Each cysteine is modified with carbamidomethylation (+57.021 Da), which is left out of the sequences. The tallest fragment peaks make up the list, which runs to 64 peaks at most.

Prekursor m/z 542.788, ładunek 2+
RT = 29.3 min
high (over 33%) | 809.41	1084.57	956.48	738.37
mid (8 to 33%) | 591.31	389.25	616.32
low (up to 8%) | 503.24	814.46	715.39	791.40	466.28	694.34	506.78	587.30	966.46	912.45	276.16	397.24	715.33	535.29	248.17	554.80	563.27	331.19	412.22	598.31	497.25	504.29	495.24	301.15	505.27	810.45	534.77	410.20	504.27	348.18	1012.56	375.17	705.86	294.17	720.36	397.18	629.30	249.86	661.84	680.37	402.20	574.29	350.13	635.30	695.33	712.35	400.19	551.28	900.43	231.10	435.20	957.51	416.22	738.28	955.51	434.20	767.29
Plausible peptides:
1. KFAFSDTLR, probability 99%
PTMs: none
Molecular formula: C50H77N13O14
Monoisotopic mass: 1083.5713 Da
Precursor neutral mass: 1083.561 Da
Order not fixed by the main ion series: T7-R9
Ions assigned: {"389.25": "y3", "504.27": "y4", "591.31": "y5", "738.37": "y6", "809.41": "y7", "956.48": "y8", "720.36": "y6-H2O", "791.40": "y7-H2O", "1084.57": "p"}

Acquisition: Origin (species): Mus musculus. The study asks how altered mechanical forces after unilateral pneumonectomy spatially control blood vessel formation during mouse lung regrowth. Extracellular matrix was isolated from proximal and peripheral lung regions of sham-operated and pneumonectomy-treated mice (three each) and profiled by proteomics. Digestion: trypsin. Acquisition instrument: Q Exactive HF.